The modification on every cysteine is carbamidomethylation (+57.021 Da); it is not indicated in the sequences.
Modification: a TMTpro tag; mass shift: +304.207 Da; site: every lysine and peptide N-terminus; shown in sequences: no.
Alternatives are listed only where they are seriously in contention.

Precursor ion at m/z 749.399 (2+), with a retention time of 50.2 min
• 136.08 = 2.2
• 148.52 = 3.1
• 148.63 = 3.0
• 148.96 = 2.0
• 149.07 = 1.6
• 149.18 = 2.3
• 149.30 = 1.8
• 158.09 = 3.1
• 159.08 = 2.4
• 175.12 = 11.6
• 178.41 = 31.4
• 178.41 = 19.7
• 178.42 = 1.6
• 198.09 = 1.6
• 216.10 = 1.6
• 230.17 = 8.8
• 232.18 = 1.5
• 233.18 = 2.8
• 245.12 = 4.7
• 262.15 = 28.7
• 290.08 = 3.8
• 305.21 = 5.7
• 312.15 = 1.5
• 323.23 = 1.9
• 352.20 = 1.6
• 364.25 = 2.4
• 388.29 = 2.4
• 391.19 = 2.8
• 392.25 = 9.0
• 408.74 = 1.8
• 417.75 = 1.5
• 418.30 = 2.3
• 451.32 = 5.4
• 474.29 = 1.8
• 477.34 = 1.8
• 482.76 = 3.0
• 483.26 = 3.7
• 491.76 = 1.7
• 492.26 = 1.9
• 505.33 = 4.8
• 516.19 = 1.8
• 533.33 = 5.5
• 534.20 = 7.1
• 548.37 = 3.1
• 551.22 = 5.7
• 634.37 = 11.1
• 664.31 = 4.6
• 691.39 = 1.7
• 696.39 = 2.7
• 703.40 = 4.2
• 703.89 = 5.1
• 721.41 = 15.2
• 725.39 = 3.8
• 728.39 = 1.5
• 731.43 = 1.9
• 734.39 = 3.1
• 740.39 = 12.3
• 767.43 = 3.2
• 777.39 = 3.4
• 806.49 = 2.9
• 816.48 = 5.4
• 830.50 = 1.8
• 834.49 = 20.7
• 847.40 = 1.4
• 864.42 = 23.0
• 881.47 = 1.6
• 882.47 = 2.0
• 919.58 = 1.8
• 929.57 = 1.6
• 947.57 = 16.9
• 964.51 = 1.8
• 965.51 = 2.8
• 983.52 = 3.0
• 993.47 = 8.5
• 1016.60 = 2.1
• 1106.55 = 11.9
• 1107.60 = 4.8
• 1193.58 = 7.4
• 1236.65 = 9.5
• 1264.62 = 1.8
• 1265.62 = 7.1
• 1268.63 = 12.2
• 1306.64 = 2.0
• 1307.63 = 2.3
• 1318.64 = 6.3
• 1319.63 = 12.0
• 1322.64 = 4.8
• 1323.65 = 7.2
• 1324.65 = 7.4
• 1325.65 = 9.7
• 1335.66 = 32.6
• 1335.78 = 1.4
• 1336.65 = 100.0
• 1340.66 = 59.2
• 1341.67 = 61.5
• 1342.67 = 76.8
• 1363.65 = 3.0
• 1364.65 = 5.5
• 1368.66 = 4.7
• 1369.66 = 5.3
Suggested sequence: SLESLICESR (prob. 99%)
Modified residues: only the fixed ones | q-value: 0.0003 | Source protein: Unconventional myosin-VI (MYO6, Q9UM54) | Protein's organism: Homo sapiens | Observed mass: 1496.783 Da | Peptide ends: one end was not made by the enzyme
Explained peaks:
  158.09 y1-NH3
  175.12 y1
  245.12 y2-NH3
  262.15 y2
  305.21 cleaved tag
  364.25 a1
  391.19 y3
  392.25 b1
  477.34 a2
  505.33 b2
  534.20 y4-NH3
  551.22 y4
  634.37 b3
  664.31 y5
  703.40 b4-H2O
  721.41 b4
  740.39 prec-H2O^2
  777.39 y6
  806.49 a5
  816.48 b5-H2O
  834.49 b5
  847.40 y7-NH3
  864.42 y7
  919.58 a6
  929.57 b6-H2O
  947.57 b6
  993.47 y8
  1106.55 y9
  1107.60 b7
  1236.65 b8

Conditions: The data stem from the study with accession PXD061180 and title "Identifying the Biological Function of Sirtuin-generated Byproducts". Organism of origin: Homo sapiens. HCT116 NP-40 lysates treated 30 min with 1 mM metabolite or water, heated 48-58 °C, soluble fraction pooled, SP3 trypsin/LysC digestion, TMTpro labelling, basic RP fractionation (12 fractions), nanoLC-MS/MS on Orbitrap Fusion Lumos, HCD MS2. Sample conditions: strain: HCT116; material: cell lysate; extract: soluble fraction after 48-58 °C heat gradient; multiplexed treatments: water control, O-acetyl-ADP-ribose, ADP-ribose, nicotinamide, NAD, AMP (1 mM each). The digesting enzyme was trypsin. Tandem mass spectra were obtained on Orbitrap Fusion Lumos by means of HCD fragmentation.